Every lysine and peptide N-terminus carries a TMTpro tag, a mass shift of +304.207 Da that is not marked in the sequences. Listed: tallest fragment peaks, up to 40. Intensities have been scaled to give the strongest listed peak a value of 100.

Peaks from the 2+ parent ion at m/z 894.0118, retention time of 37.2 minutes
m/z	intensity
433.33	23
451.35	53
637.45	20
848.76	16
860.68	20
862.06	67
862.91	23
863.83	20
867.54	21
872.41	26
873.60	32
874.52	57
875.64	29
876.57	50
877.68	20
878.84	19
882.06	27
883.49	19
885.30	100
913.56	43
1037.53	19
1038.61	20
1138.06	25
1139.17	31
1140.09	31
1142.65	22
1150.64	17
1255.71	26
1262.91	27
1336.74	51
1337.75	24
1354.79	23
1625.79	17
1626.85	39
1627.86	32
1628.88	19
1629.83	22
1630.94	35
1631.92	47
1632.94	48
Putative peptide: QVLNDYLADK [near certain, 99%]
PTMs: only the fixed ones
Formula: C68[13C]14H133N15[15N]4O24
Monoisotopic mass: 1786.0122 Da
Precursor error: -1.8 ppm
Explained intensity: 38%
Precursor neutral mass: 1786.009 Da
Peptide ends: one end was not made by the enzyme
Residues whose order the peaks leave open: N4-D5, A8-D9
Peak identities:
y1+: 451.35
y3+: 637.45
y5+: 913.56
y7+: 1142.65
y8+: 1255.71
y9+: 1354.79
b1+: 433.33
b5+: 874.52
b6+: 1037.53
b7+: 1150.64
b9+: 1336.74
precursor-H2O++: 885.30
b5+ iso1: 875.64

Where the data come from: Sample organism: Homo sapiens. Digestion was done with trypsin. Tandem mass spectra were obtained on Orbitrap Fusion Lumos by means of CID fragmentation. The fragment scans are low resolution (about ±0.5 m/z).